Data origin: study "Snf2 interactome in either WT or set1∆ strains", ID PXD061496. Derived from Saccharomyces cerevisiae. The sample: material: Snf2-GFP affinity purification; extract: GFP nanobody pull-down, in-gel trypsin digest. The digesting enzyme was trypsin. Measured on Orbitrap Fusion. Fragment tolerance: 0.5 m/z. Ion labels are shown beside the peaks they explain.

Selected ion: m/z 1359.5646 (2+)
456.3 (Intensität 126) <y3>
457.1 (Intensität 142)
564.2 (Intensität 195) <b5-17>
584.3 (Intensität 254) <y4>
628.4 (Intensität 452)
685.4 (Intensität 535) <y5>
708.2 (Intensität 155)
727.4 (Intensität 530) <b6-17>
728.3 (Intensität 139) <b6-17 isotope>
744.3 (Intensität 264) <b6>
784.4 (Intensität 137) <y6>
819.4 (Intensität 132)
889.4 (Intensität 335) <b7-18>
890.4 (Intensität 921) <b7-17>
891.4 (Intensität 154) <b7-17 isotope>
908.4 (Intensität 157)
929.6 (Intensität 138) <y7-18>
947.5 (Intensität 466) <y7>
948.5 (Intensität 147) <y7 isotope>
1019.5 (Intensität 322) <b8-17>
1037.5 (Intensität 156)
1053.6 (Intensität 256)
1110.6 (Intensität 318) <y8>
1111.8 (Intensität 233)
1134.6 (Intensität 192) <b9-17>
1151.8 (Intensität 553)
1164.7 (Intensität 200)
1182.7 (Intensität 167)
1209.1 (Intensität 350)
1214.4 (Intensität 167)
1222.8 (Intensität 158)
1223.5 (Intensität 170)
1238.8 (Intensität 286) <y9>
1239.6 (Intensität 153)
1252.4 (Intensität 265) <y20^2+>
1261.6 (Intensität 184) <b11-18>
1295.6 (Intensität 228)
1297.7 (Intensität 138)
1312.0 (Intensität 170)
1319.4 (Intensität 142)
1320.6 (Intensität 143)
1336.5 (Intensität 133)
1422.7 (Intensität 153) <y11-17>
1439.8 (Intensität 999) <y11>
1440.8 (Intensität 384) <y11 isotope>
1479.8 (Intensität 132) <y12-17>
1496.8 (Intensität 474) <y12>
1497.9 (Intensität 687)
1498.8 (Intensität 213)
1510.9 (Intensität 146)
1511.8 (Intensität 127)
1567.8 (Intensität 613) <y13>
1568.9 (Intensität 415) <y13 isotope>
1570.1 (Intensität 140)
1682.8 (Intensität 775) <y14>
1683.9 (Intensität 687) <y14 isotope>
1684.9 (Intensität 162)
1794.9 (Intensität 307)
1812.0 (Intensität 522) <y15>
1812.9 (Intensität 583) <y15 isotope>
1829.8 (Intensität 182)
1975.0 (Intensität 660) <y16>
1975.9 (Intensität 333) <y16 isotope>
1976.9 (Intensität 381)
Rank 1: NTSDYYYEDAGSNQYYVTQH(cam)DK
P(correct): 0.35
Alternative assignments: NTSDYYYEDAGSNQYYVTQHD(cam)K [0.30]